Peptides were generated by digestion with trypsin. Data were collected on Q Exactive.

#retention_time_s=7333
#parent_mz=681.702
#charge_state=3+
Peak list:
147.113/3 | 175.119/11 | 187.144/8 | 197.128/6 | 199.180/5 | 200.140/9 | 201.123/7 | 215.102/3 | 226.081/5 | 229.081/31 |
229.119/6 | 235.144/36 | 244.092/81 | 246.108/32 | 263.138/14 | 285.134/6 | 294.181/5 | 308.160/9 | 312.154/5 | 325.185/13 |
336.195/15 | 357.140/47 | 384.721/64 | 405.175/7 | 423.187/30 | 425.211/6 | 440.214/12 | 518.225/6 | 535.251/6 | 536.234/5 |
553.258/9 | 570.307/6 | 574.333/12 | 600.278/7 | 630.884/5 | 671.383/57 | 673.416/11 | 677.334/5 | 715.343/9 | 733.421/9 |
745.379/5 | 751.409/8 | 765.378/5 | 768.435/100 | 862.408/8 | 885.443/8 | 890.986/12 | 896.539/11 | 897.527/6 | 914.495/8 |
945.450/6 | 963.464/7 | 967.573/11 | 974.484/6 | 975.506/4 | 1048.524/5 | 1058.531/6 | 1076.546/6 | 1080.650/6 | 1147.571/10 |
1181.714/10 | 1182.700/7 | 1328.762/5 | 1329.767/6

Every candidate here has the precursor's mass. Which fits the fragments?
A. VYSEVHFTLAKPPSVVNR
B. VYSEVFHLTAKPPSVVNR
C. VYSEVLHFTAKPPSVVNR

A: VYSEVHFTLAKPPSVVNR. b and y ions that find a matching peak: 19 for A, 16 for B and 14 for C.

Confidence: 90%
Assigned peaks:
- 175.12: y1
- 200.14: internal AK
- 201.12: internal EV-CO
- 229.12: internal EV
- 235.14: a2
- 263.14: b2
- 285.13: internal HF
- 336.20: y6++
- 384.72: y7++
- 574.33: y5
- 671.38: y6
- 715.34: b6
- 733.42: y13++
- 751.41: y7-NH3
- 768.44: y7
- 862.41: b7
- 890.99: y16++
- 896.54: y8
- 945.45: b8-H2O
- 963.46: b8
- 967.57: y9
- 1058.53: b9-H2O
- 1076.55: b9
- 1080.65: y10
- 1147.57: b10
- 1181.71: y11
- 1328.76: y12
- 1329.77: y12 isotope